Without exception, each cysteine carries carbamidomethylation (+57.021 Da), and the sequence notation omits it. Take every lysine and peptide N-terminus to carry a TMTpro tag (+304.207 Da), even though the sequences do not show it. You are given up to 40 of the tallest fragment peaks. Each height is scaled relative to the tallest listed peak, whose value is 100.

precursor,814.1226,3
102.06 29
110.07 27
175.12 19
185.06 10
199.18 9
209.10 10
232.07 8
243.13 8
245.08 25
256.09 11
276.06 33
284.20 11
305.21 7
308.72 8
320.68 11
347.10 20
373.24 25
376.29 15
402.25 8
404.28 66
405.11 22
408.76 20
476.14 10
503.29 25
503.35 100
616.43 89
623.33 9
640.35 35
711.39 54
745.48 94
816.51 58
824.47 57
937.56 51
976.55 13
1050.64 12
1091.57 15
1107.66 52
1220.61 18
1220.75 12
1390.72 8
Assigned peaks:
| m/z | ion |
|---|---|
| 102.06 | immonium E |
| 110.07 | immonium H |
| 175.12 | y1+ |
| 209.10 | int AH |
| 232.07 | int AC |
| 243.13 | int IE |
| 245.08 | int DE |
| 276.06 | int CD |
| 284.20 | int LGI |
| 305.21 | tag ion |
| 320.68 | y5++ |
| 347.10 | int ACD |
| 376.29 | a1+ |
| 402.25 | y3+ |
| 404.28 | b1+ |
| 405.11 | int CDE |
| 476.14 | int EACD |
| 503.29 | y4+ |
| 503.35 | b2+ |
| 616.43 | b3+ |
| 623.33 | y5-NH3+ |
| 640.35 | y5+ |
| 711.39 | y6+ |
| 745.48 | b4+ |
| 816.51 | b5+ |
| 824.47 | y7+ |
| 937.56 | y8+ |
| 976.55 | b6+ |
| 1050.64 | y9+ |
| 1091.57 | b7+ |
| 1107.66 | y10+ |
| 1220.61 | b8+ |
| 1220.75 | y11+ |
| 1390.72 | b10+ |
Possible sequences: {"VVIEACDELGIILAHTNLR": 0.99}
Chemical formula: C101[13C]7H183N27[15N]2O32S
Precursor mass error: -0.8 ppm
Share of listed intensity explained: 93%
Backbone bonds with an ion: 17 of 18
Measured neutral mass: 2439.346 Da
Residues the ladder does not order: N17-L18

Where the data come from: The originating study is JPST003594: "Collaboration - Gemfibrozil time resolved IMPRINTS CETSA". The biological material was derived from Homo sapiens. Recorded for this sample: strain: PC3; fraction: 12. The proteins underwent trypsin digestion. Run on Q Exactive, fragmented with HCD.